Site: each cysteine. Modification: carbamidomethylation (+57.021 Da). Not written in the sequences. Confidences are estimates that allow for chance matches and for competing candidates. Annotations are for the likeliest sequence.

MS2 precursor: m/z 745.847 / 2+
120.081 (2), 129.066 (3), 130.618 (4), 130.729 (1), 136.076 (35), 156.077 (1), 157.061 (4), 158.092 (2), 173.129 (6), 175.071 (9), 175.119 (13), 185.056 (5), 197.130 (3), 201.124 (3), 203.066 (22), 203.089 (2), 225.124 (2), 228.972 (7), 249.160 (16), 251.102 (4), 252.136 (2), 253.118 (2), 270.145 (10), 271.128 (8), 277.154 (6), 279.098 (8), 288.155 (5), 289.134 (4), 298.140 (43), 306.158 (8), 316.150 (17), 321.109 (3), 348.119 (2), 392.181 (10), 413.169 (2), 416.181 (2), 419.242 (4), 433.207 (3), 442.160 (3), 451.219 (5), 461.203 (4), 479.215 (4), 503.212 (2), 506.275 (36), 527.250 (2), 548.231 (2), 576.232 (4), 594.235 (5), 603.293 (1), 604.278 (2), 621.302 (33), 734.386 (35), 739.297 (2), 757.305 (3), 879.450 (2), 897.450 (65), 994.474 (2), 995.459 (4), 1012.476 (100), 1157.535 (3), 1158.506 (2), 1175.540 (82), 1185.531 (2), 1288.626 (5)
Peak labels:
y(1) +R	175.119
y(2) +M	306.158
y(3) +I	419.242
y(4) +S	506.275
y(5) +D	621.302
y(6) +L	734.386
y(7) +Y	897.450
y(8) +D	1012.476
y(9) +Y	1175.540
y(10) +L	1288.626
b(2) +N[Deamidated]S	203.066
b(3) +L	316.150
b(4) +Y	479.215
b(5) +D	594.235
b(6) +Y	757.305
b(10)	1185.531
y(1)-NH3	158.092
y(2)-NH3	289.134
y(5)-H2O	603.293
y(5)-NH3	604.278
y(8)-H2O	994.474
y(8)-NH3	995.459
y(9)-H2O	1157.535
y(9)-NH3	1158.506
b(2)-H2O	185.056
b(3)-H2O	298.140
b(4)-H2O	461.203
b(5)-H2O	576.232
b(6)-H2O	739.297
a(2)	175.071
a(3)	288.155
a(4)	451.219
internal SL-CO	173.129
internal SL	201.124
internal LY-CO	249.160
internal YD-CO	251.102
internal LY	277.154
internal YD	279.098
internal LYD	392.181
internal YDY	442.160
immonium Y	136.076
Candidate: N[Deamidated]SLYDYLDSIMR
Reliability: 99%
Alternative assignments: nothing close
Elemental formula: C65H99N15O23S | Calculated monoisotopic mass: 1489.6759 Da | Explained intensity: 90% | Backbone bonds with an ion: 10 of 11

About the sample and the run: Sample details: organism: Metallosphaera javensis; material: whole cells; treatment: none (host monoculture). Digest: trypsin. Note that the data were acquired on Orbitrap Exploris 480 with HCD fragmentation.